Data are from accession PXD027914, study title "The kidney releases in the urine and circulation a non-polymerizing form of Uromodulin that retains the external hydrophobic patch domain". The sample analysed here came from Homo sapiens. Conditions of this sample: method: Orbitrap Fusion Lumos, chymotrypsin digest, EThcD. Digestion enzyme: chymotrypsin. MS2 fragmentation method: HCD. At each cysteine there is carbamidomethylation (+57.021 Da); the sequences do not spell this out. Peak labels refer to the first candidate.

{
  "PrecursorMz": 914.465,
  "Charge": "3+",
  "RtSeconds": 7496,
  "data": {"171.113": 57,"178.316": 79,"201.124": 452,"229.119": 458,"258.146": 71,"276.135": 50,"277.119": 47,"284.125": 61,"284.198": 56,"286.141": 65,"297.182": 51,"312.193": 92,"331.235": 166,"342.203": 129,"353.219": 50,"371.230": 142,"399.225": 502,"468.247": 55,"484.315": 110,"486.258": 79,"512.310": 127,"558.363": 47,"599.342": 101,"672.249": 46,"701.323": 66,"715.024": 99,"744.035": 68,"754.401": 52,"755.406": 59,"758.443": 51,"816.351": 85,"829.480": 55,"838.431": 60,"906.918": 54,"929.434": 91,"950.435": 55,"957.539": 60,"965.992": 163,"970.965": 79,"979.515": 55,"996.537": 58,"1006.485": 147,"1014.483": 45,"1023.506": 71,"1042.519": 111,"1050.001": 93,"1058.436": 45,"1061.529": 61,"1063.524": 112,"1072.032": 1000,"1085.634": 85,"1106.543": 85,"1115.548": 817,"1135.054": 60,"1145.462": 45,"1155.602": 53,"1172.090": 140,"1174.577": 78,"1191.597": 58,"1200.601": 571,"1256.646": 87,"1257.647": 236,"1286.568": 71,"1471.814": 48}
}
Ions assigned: 331.235 y3; 558.363 y5; 758.443 y7; 829.480 y8; 957.539 y9; 1085.634 y10; 1471.814 y14; 965.992 y18^2; 1023.506 y19^2; 1072.032 y20^2; 1115.548 y21^2; 1172.090 y22^2; 1200.601 y23^2; 838.431 y24^3; 229.119 b2; 342.203 b3; 399.225 b4; 512.310 b5; 599.342 b6; 1063.524 y20-17^2; 1106.543 y21-18^2; 1191.597 y23-18^2; 201.124 a2; 371.230 a4; 484.315 a5; 171.113 int. IG; 258.146 int. GLS; 284.198 int. IIG; 672.249 int. PDSQED
Sequence: DIIGLSPDSQEDESGIKQAAENIKAL
Conf.: very high
Intensity explained: 69%
Bond coverage: 14 of 25
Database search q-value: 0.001
Measured neutral mass: 2740.373 Da
Order not fixed by the main ion series: D1-I2, S9-D12, E13-I16, A20-E21, N22-I23, K24-L26